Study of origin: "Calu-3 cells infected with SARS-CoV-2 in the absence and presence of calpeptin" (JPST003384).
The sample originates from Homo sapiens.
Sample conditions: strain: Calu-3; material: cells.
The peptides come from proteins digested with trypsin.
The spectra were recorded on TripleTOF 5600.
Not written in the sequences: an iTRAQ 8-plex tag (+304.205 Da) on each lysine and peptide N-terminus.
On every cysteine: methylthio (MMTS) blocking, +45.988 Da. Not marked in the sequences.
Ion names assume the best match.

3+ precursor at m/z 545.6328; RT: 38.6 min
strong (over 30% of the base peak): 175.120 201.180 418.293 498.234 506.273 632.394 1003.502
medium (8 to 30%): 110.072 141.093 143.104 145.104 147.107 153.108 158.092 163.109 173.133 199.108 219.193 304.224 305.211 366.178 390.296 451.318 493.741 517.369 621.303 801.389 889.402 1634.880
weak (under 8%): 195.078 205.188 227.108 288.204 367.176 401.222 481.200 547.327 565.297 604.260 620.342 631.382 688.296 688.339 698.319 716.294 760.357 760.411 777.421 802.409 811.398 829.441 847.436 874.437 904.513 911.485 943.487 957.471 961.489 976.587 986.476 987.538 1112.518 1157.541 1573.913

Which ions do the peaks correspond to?
175.120 -> y_1; 288.204 -> y_2; 506.273 -> y_4; 621.303 -> y_5; 1003.502 -> y_8; 418.293 -> b_1; 517.369 -> b_2; 632.394 -> b_3; 158.092 -> y_1-17; 986.476 -> y_8-17; 493.741 -> y_8-17^2; 1634.880 -> p; 498.234 -> internal-DPER; 305.211 -> tag ion

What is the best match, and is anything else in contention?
{"LVDPERDMSLR": "high, 99%"}

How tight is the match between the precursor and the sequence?
Using the theoretical m/z of 545.6328, one obtains an error of +0.1 ppm.